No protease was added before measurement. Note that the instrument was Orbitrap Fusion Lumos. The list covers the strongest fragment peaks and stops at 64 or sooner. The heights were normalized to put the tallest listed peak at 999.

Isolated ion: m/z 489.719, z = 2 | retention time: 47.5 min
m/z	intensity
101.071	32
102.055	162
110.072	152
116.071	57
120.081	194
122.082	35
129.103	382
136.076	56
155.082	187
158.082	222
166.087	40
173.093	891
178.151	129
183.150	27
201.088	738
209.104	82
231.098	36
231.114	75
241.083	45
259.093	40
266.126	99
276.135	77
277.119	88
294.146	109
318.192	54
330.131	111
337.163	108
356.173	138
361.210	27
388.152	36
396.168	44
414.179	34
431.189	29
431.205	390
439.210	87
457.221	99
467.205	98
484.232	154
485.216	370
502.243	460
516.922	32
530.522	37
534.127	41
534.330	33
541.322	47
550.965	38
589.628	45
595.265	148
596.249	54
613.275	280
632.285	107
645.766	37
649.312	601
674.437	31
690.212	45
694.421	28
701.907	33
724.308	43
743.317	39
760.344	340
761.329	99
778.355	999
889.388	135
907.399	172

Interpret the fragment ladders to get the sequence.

At charge 2+, a precursor m/z of 489.719 gives a neutral mass of 977.423 Da.

The y series goes from the C-terminus, and its starting value is water plus a proton (19.018):
y1 166.087: +147.069 = F
y2 294.146: +128.059 = Q
y3 431.205: +137.059 = H
y4 502.243: +71.038 = A
y5 649.312: +147.069 = F
y6 778.355: +129.043 = E
y7 907.399: +129.044 = E
The gap from the last y ion to the whole peptide (MH+) is 71.03, which corresponds to A

We read the b series from the N-terminus, starting from a proton (1.007):
b2 201.088: +200.081 = possibly A + E, or C + P
b3 330.131: +129.043 = E

The peptide that matches is AEEFAHQF, with a calculated mass of 977.424 Da.

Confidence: very high
Fragment ions: 778.355 y6, 173.093 a2, 201.088 b2, 649.312 y5, 502.243 y4, 431.205 y3, 485.216 y4-NH3, 760.344 y6-H2O, 120.081 imm(F), 907.399 y7, 102.055 imm(E), 484.232 y4-H2O, 110.072 imm(H), 356.173 internal-FAH, 889.388 y7-H2O, 330.131 b3, 294.146 y2, 337.163 internal-AHQ, 632.285 y5-NH3, 761.329 y6-NH3, 266.126 internal-HQ, 277.119 y2-NH3, 209.104 internal-AH, 276.135 y2-H2O, 241.083 internal-EE-H2O, 259.093 internal-EE, 166.087 y1, 231.098 internal-EE-CO, 414.179 y3-NH3, 101.071 imm(Q)